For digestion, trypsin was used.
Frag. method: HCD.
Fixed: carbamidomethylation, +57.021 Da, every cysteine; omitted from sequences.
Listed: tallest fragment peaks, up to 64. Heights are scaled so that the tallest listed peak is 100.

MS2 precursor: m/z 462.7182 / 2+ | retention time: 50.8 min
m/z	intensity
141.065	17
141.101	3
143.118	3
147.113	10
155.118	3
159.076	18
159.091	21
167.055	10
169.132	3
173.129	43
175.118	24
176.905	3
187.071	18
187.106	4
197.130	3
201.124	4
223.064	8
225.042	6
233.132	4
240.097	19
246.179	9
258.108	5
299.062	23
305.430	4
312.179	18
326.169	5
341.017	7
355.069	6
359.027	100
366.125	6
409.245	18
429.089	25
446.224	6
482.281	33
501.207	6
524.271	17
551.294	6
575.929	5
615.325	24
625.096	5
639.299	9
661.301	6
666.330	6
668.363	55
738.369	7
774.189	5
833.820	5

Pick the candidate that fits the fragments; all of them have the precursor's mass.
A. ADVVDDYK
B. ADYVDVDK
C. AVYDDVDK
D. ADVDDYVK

Option D. b and y ions matched to peaks: 4 for A, 3 for B, 1 for C and 7 for D.

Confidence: 0.99
Matched peaks: 409.245 [y3]; 159.076 [a2]; 187.071 [b2]; 524.271 [y4]; 147.113 [y1]; 639.299 [y5]; 246.179 [y2]; 738.369 [y6]